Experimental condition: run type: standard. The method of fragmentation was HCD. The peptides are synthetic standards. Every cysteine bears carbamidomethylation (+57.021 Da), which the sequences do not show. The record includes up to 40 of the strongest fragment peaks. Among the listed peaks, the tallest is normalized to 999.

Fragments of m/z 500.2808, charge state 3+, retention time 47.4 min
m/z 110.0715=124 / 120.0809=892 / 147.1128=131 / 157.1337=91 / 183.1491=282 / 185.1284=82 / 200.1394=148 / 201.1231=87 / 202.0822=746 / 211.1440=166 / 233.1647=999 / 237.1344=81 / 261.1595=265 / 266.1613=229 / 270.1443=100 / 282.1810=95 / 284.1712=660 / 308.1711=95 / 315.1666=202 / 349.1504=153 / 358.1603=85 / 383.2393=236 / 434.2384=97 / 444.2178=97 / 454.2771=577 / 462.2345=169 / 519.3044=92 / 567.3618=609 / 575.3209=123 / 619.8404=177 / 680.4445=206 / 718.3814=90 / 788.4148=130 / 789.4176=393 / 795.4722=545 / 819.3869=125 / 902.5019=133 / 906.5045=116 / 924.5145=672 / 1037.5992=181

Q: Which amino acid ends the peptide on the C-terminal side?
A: Residue: lysine (K).

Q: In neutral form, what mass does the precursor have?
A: The m/z less the proton mass (1.00728), all multiplied by 3, is 1497.821 Da.

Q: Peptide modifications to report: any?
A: No.

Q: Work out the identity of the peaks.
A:
  147.1128 y1 +K
  284.1712 y2 +H
  383.2393 y3 +V
  454.2771 y4 +A
  567.3618 y5 +L
  680.4445 y6 +I
  795.4722 y7 +D
  924.5145 y8 +E
  1037.5992 y9 +I
  519.3044 y9++
  619.8404 y11++ +SN
  261.1595 b2 +LF
  462.2345 b4 +SN
  575.3209 b5 +I
  819.3869 b7 +ED
  266.1613 y2-H2O
  906.5045 y8-H2O
  233.1647 a2
  434.2384 a4
  157.1337 internal LA-CO
  185.1284 internal LA
  202.0822 internal SN
  237.1344 internal VH
  308.1711 internal AVH
  315.1666 internal SNI
  349.1504 internal FSN
  358.1603 internal IED
  110.0715 immonium H
  120.0809 immonium F

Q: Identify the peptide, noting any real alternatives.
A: LFSNIEDILAVHK
Estimated confidence: very strong, 99%
Alternatives: -

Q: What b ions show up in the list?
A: b2, b4, b5 and b7.

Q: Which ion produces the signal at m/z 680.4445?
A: m/z 680.4445 is assigned as y6, that is, the last 6 residues (ILAVHK), charge 1+.

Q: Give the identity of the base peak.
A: m/z 233.1647 is labelled a2, which refers to the first 2 residues (LF), charge 1+, minus CO.